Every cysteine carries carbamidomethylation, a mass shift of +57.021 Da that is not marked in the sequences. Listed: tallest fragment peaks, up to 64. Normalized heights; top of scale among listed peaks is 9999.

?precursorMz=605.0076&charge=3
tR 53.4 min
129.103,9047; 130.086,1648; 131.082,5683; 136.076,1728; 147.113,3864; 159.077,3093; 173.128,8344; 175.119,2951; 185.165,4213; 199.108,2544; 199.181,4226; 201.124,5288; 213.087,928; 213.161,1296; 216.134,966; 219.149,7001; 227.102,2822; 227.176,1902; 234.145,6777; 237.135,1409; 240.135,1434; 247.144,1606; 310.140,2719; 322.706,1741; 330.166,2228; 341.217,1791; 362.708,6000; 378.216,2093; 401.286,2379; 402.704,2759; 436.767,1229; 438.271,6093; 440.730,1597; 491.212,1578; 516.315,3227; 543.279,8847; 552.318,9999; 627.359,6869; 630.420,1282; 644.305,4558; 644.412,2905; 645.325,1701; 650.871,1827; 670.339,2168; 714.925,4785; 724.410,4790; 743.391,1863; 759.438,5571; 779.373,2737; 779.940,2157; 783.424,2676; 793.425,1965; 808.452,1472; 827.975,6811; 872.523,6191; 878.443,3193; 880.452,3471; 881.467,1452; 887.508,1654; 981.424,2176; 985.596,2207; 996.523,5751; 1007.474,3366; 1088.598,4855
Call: SAPEKDSLILDKDLLR
Confidence: 99%
PTMs: none; Molecular formula: C79H137N21O27; Calculated mass: 1811.9993 Da; Precursor error: +0.9 ppm; Share of listed intensity explained: 28%; Bonds covered: 10 of 15; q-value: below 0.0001; Stretches of unproven order: S1-A2, P3-E4, D6-L8
Identified fragments:
131.082: a2
159.077: b2
175.119: y1
322.706: y5^2
401.286: y3
436.767: y7^2
516.315: y4
552.318: y14^3
644.412: y5
650.871: y11^2
670.339: internal PEKDSL
714.925: y12^2
759.438: y6
827.975: y14^2
872.523: y7
985.596: y8

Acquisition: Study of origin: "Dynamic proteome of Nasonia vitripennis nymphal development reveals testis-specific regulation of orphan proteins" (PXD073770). Organism of origin: Nasonia vitripennis. Proteolysis was carried out with trypsin. Instrument = Q Exactive HF.